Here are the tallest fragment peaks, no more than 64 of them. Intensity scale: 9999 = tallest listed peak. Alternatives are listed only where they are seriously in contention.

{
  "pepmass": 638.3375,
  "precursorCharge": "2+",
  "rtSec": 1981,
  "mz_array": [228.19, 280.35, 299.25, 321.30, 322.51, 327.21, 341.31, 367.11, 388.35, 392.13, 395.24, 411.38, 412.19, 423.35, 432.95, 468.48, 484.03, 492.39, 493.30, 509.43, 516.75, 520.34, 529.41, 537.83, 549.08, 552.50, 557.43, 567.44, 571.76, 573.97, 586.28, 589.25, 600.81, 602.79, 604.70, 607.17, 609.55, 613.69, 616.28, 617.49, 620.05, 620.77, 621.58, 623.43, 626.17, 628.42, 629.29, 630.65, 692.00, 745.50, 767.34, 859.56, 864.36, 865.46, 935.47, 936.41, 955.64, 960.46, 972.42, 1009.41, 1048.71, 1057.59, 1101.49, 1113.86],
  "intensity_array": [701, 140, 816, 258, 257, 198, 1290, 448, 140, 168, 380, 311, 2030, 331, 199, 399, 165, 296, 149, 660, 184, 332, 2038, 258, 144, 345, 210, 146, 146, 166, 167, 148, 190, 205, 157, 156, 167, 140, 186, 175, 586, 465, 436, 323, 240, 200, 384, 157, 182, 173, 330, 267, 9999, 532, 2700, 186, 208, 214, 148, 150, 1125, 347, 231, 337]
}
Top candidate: INIAPGASQ(+0.98)TFR
How sure: highly likely, 95%
Modifications: deamidation on Q9
Molecular formula: C56H90N16O18
Backbone bonds with an ion: 7 of 11
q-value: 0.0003
Residues whose order the peaks leave open: I1-N2, G6-S8, T10-F11
Peak assignments: b2 = 228.19, b3 = 341.31, b4-NH3 = 395.24, b4 = 412.19, y3 = 423.35, y9 2+ = 468.48, b5-NH3 = 492.39, b5 = 509.43, y4 = 552.50, y7 = 767.34, y8 = 864.36, y8 M+1 = 865.46, y9 = 935.47, y10 = 1048.71, b11 = 1101.49

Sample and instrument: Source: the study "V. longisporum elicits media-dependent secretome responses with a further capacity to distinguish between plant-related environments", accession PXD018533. Organism: Verticillium longisporum. Experimental condition: strain: Vl43; material: culture supernatant (exoproteome); medium: simulated xylem medium; time: 4 days in test medium after 4 days pre-culture. The digest was prepared with trypsin. The peptide ions were fragmented by CID; the mass spectrometer was LTQ Orbitrap Velos. Fragment m/z values are accurate only to about 0.5.